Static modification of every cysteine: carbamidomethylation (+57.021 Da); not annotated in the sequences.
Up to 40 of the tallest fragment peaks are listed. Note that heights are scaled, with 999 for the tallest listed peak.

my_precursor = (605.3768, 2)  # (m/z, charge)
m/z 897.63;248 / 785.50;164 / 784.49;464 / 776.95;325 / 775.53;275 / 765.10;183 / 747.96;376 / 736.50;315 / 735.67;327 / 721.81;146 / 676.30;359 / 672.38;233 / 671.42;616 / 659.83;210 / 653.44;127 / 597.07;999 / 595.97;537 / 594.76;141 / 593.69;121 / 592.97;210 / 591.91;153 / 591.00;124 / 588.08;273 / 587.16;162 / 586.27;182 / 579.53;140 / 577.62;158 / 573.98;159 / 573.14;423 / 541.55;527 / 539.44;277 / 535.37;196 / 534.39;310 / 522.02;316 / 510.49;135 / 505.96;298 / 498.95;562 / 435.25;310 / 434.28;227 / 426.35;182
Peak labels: [(435.25, "y3 +PYR"), (534.39, "y4 +V"), (671.42, "y5 +H"), (784.49, "y6 +I"), (897.63, "y7 +I"), (505.96, "y8^2 +I"), (541.55, "y9^2 +A"), (426.35, "b4"), (539.44, "b5 +I"), (775.53, "b7 +HV"), (672.38, "y5 M+1"), (785.50, "y6 M+1")]
Matches: {"KAIIIHVPYR": "very strong, 99%"}
Mods: none; Calculated mass: 1208.7394 Da; Organism: Chlamydomonas reinhardtii; Measured neutral mass: 1208.739 Da

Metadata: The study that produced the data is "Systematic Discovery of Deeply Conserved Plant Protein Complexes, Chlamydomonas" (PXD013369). The sample under study is from Chlamydomonas reinhardtii. Recorded for this sample: run type: fraction series; strain: UTEX 2337 (cell wall-less); material: whole cells; extract: nuclear extract (CelLytic PN kit); method: size exclusion fractionation (BioSep-SEC-s4000), Orbitrap Fusion; fraction: 27. Cleavage enzyme: trypsin. Fragment tolerance: 0.5 m/z.